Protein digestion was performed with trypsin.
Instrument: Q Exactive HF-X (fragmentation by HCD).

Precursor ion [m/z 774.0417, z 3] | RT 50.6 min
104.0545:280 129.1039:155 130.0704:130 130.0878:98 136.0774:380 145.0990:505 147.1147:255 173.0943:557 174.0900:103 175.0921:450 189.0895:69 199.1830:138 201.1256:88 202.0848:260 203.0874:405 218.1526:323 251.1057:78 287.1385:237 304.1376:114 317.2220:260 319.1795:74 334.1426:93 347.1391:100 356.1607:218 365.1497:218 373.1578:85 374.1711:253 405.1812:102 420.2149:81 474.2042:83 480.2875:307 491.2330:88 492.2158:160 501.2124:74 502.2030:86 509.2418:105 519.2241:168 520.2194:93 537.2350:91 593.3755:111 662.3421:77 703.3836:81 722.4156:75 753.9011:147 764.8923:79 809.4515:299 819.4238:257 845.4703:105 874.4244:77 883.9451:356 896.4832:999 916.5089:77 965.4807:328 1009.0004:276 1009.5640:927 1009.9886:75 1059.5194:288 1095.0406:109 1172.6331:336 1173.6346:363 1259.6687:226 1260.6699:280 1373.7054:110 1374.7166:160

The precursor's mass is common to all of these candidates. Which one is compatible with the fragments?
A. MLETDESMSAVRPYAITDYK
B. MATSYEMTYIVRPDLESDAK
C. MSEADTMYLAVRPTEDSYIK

B, that is, MATSYEMTYIVRPDLESDAK.

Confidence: 99%
Matched peaks: immonium M (104.0545); y1-H2O+ (129.1039); y1-NH3+ (130.0878); immonium Y (136.0774); y1+ (147.1147); a2+ (175.0921); y2-NH3+ (201.1256); b2+ (203.0874); y2+ (218.1526); b3+ (304.1376); b4-H2O+ (373.1578); y4+ (420.2149); y6+ (662.3421); y12++ (703.3836); y13++ (753.9011); y14++ (819.4238); y8+ (874.4244); y15++ (883.9451); y16++ (965.4807); y17++ (1009.0004); y18++ (1059.5194); y19++ (1095.0406)
Further peaks fit a co-eluting peptide: TANSYLSSEIYGLK, 2+, precursor 773.40. Ions: b2+ (173.0943); b3+ (287.1385); y3+ (317.2220); b4+ (374.1711); y4+ (480.2875); b5+ (537.2350); y5+ (593.3755); y6+ (722.4156); y7+ (809.4515); y8+ (896.4832); y9+ (1009.5640); y10+ (1172.6331); y11+ (1259.6687); y12+ (1373.7054)